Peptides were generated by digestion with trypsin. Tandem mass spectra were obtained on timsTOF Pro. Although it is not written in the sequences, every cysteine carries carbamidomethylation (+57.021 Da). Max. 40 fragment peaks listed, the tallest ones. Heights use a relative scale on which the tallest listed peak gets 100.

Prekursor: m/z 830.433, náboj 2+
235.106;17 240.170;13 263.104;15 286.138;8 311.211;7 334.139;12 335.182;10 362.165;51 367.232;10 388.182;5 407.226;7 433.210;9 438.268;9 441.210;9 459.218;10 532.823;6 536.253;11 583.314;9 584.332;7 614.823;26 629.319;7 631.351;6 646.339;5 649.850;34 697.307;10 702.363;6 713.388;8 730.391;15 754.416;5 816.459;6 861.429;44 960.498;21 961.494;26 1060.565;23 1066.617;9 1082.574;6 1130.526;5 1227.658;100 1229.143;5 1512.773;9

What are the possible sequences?
FDVAPAVVMFLGEHK
Conf.: very strong

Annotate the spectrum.
235.106  a2
263.104  b2
286.138  DVA internal
362.165  b3
367.232  PAVV internal
433.210  b4
583.314  y5
649.850  y12^2
730.391  y6
861.429  y7
960.498  y8
961.494  y8+i
1227.658  y11
1512.773  y14

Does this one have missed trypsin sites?
Zero.

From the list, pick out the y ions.
y5, y6, y7, y8, y11, y12 and y14.

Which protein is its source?
Outer membrane protein beta-barrel domain-containing protein (Fjoh_1311, A5FKD0), residues 135 to 149.

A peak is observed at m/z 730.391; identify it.
The signal at m/z 730.391 corresponds to y6, namely the last 6 residues (FLGEHK), charge 1+.